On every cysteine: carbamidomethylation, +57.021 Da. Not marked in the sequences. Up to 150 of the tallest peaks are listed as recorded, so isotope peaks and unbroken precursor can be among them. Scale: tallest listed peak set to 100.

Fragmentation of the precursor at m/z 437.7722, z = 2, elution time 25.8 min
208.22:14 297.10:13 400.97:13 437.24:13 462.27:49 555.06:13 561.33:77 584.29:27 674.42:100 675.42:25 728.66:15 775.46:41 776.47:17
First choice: VTLVK[+72.0211]SR
How sure: very likely, 90%
Also possible: none in contention
Calculated mass: 873.5284 Da
Precursor mass error: +1.7 ppm
Cleavages seen: 4 of 6
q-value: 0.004
Precursor neutral mass: 873.530 Da
Residues whose order the peaks leave open: K5-R7
Fragment matches:
* 462.27 = y3
* 561.33 = y4
* 674.42 = y5
* 775.46 = y6
* 776.47 = y6 M+1

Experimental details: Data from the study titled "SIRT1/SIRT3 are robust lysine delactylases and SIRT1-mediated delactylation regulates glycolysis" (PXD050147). The biological material was derived from Homo sapiens. Conditions of this sample: strain: HepG2; material: cells; health: hepatoblastoma; genotype: wild type; extract: lysine lactylation peptide enrichment (pan anti-Kla). Protease used: trypsin. Acquired on Q Exactive HF with HCD.